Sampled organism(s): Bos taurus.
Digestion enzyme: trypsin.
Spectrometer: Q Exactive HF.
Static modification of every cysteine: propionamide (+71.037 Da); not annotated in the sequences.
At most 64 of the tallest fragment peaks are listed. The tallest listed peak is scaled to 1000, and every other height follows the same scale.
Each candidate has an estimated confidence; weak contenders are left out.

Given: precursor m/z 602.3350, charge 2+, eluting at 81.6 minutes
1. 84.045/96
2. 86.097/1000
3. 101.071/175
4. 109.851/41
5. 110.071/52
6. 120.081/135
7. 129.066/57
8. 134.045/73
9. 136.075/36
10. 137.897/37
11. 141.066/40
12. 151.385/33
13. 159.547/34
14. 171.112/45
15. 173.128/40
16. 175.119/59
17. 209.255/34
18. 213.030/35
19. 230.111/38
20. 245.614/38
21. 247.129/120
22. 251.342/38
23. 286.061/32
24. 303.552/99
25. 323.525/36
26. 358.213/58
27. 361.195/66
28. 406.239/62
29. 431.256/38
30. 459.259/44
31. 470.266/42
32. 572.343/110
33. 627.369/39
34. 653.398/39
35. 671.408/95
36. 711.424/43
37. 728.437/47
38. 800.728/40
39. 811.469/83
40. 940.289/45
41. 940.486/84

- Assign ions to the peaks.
  - 134.045: y1 +D
- 247.129: y2 +I
- 459.259: b4
- 572.343: b5 +L
- 671.408: b6 +V
- 728.437: b7 +G
- 653.398: b6-H2O
- 811.469: b8-H2O
- 171.112: a2
- 230.111: internal-TQ
- 358.213: internal-PFL
- 84.045: imm. Q-NH3
- 86.097: imm. L/I
- 101.071: imm. Q
- 120.081: imm. F

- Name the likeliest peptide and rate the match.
  - TPFLLVGTQID | 99%

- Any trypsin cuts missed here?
  Missed sites: 0.

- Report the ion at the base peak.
  mz=86.097; ion=imm. L/I; description=the immonium ion of leucine or isoleucine